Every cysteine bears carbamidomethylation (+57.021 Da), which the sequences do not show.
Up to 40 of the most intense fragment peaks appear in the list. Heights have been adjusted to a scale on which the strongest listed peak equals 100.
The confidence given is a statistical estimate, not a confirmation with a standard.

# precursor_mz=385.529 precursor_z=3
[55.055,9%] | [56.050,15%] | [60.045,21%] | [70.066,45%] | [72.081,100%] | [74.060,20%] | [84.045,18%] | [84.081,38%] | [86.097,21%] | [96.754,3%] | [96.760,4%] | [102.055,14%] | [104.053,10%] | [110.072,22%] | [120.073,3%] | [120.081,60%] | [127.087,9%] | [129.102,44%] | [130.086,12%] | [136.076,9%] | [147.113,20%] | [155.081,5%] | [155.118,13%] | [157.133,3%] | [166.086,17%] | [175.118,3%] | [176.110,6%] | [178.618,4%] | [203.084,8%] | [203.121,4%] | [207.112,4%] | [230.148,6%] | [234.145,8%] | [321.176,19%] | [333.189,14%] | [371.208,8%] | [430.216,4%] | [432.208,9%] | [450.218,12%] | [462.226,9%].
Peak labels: y1 147.113, y1 2+ 74.060, y2 234.145, y3 321.176, y4 450.218, b2 230.148, y1-H2O 129.102, y1-NH3 130.086, y4-H2O 432.208, Imm-S 60.045, Imm-P 70.066, Imm-E-H2O 84.045, Imm-K-NH3 84.081, Imm-E 102.055, Imm-F 120.081
Assignment: TKGPSSFESSK
Match confidence: 0.98
Modifications: none
Formula: C49H79N13O19
Theoretical neutral mass: 1153.5615 Da
Share of listed intensity explained: 53%
Bond coverage: 5 of 10
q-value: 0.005
Protein match: Cytochrome b5 heme-binding domain-containing protein (TRIADDRAFT_16260, B3S4F0)
Residues whose order the peaks leave open: T1-K2, G3-F7

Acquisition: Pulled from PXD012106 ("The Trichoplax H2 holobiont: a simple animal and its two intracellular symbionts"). Derived from Trichoplax sp. H2. Experimental condition: material: whole animals. Digestion: trypsin. Fragment spectra were generated by HCD and measured on Q Exactive.